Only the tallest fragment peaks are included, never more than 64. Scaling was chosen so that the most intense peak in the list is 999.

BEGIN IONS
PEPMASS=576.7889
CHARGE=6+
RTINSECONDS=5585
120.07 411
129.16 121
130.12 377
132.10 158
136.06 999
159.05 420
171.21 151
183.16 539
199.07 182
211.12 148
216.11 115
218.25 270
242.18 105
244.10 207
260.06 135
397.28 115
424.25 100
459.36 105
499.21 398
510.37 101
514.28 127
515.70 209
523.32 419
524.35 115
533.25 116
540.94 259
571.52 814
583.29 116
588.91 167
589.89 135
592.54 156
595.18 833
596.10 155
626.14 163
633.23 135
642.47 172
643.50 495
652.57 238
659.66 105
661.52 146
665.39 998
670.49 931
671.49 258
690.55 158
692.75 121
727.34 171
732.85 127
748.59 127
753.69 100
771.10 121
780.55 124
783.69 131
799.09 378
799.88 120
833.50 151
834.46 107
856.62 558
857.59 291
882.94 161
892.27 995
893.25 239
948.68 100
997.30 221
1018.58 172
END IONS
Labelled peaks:
* 218.25 = y_2 +AK
* 643.50 = y_6
* 780.55 = y_7 +H
* 459.36 = y_8(2+) +H
* 799.09 = y_15(2+)
* 856.62 = y_16(2+) +N[Deamidated]
* 571.52 = y_16(3+)
* 892.27 = y_17(2+) +A
* 595.18 = y_17(3+)
* 948.68 = y_18(2+) +I
* 997.30 = y_19(2+) +P
* 665.39 = y_19(3+)
* 199.07 = b_2 +TP
* 424.25 = b_5 +PAG
* 523.32 = b_6 +V
* 670.49 = b_7 +F
* 833.50 = b_8 +Y
* 1018.58 = b_10 +QG
* 129.16 = y_1-H2O
* 171.21 = a_2
* 120.07 = imm(F)
* 136.06 = imm(Y)
* 159.05 = imm(W)
* 524.35 = b_6 isotope
* 671.49 = b_7 isotope
Peptide: TPPAGVFYQGWSATPIAN[Deamidated]GSLGHDIHHPRGDAK
How sure: more likely than not
Observed mass: 3454.690 Da

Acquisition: Digested with trypsin. How were the spectra acquired? On Orbitrap Fusion, using HCD. Fragment masses are of low resolution, good to about 0.5 m/z.